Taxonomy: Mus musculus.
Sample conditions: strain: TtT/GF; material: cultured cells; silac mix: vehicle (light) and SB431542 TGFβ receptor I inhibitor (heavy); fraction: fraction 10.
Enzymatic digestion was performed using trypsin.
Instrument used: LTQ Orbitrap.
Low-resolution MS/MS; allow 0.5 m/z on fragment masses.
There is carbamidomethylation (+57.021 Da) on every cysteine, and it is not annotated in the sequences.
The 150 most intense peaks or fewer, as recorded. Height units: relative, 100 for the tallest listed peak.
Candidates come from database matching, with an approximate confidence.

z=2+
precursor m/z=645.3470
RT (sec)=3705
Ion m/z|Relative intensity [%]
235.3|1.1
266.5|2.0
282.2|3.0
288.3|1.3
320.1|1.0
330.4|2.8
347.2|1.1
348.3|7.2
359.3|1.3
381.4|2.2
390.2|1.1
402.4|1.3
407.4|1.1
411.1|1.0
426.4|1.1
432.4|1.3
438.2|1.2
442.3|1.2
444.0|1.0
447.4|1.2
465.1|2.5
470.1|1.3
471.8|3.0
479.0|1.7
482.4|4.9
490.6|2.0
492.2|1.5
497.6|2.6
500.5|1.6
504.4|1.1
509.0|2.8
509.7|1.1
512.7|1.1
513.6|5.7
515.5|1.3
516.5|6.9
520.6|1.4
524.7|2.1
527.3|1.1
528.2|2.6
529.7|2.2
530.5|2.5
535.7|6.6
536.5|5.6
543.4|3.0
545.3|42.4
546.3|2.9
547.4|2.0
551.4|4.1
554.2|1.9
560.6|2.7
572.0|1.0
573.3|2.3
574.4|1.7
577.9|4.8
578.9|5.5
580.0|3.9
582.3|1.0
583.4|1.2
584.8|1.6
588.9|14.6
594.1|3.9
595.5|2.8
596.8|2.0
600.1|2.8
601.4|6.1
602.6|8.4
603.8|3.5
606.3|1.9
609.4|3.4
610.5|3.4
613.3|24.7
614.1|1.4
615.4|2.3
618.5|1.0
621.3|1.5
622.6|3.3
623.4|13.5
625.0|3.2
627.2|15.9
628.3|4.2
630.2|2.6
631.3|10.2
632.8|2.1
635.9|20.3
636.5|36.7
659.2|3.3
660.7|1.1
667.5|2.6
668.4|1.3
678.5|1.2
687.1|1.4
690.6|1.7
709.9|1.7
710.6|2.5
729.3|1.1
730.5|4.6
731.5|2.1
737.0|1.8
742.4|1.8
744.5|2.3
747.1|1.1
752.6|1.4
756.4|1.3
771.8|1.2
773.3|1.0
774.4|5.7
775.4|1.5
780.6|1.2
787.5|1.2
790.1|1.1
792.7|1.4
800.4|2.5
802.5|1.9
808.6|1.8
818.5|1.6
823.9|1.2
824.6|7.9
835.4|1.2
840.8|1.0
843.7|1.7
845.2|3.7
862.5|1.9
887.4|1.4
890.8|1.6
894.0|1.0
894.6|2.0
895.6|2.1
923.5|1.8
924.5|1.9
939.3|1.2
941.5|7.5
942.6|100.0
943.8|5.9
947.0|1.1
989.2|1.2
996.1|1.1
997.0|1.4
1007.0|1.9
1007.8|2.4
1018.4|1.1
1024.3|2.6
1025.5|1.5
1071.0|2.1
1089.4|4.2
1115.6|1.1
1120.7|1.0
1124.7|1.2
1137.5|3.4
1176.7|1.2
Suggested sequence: ISM(ox)PDVDLHIK(+6)
Certainty: tentative
Runners-up: ISM(ox)PDVDLHLK(+6), tentative
Leucine and isoleucine cannot be told apart here.
Neutral mass: 1288.679 Da
Fragment ions, taking the likeliest candidate:
mz,ion
348.3,b3
516.5,y4
545.3,y9 2+
588.9,y10 2+
613.3,y5-H2O
631.3,y5 or a6
636.5,prec-H2O 2+
730.5,y6
731.5,y6 isotope
774.4,b7
775.4,b7 isotope
942.6,y8
943.8,y8 isotope